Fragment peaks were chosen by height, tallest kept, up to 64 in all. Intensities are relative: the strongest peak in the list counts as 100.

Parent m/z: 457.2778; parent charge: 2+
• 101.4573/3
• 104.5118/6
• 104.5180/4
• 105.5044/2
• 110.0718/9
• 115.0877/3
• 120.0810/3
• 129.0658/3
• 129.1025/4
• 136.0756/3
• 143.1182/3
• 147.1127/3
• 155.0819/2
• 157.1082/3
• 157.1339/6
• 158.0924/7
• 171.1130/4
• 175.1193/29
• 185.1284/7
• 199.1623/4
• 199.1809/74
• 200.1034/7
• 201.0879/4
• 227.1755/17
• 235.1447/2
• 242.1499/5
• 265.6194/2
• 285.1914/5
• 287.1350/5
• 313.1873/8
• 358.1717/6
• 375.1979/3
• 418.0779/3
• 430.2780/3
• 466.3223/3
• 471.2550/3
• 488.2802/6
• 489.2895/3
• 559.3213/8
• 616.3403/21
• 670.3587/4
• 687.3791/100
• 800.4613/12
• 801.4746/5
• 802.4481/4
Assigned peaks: internal AG 129.07; y1-H2O 157.11; internal IA-CO 157.13; y1-NH3 158.09; y1 175.12; internal IA 185.13; a2 199.18; internal AGA 200.10; internal AE 201.09; b2 227.18; internal IAG 242.15; y2-NH3 287.14; internal IAGA 313.19; y3-NH3 358.17; y3 375.20; y4-NH3 471.26; y4 488.28; y5 559.32; y6 616.34; y7-NH3 670.36; y7 687.38; y8 800.46
Possible sequences:
1. IIAGALAER, probability 99%
PTMs: none
Intensity explained: 80%
Bond coverage: 7 of 8
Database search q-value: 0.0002
From protein: Bifunctional protein PutA (putA, A0A0H3LL36)
Location: 858-866
Order taken from the database: A7-E8

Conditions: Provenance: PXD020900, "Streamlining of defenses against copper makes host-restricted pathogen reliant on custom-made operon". The biological material was derived from Bordetella bronchiseptica. French press lysis; ultracentrifugation into soluble and insoluble fractions; short SDS-PAGE stacking, one gel slice per sample, in-gel trypsin digestion; nanoLC C18 500 mm, 170 min gradient; Q Exactive HCD top-15 DDA. Experimental condition: material: cells; medium: Stainer-Scholte medium. Digested with trypsin. The experiment used Q Exactive as its mass spectrometer.